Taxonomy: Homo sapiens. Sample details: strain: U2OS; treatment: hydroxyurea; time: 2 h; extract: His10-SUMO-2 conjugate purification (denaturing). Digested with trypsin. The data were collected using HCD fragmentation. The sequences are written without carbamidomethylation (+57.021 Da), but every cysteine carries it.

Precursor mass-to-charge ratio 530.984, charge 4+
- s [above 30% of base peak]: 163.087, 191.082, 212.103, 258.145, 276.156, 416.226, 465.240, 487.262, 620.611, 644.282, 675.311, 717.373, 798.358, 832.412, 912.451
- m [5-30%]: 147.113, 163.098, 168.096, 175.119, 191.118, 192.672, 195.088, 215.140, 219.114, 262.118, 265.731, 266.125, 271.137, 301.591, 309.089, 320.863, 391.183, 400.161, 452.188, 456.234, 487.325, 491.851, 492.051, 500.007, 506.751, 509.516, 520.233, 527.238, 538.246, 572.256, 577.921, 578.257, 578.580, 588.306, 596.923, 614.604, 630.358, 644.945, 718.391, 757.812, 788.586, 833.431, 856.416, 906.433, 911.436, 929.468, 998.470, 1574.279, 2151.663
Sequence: (carb)-FAAGHDAEGSHSHVHFDEK
Reliability: 99%
Runners-up: none in contention
Calculated monoisotopic mass: 2119.9096 Da | Protein: Adipose-secreted signaling protein (ADISSP, Q9GZN8) | Organism: Homo sapiens | Observed mass: 2119.907 Da
Explained peaks: 147.113 [y1] | 163.087 [a1] | 191.082 [b1] | 258.145 [y2-H2O] | 262.118 [b2] | 266.125 [internal-AGH] | 276.156 [y2] | 391.183 [y3] | 400.161 [internal-HFD] | 527.238 [b5] | 538.246 [y4] | 577.921 [y15^3] | 578.257 [y15^3 isotope] | 596.923 [y16^3] | 620.611 [y17^3] | 644.282 [y18^3] | 675.311 [y5] | 911.436 [y7] | 998.470 [y8]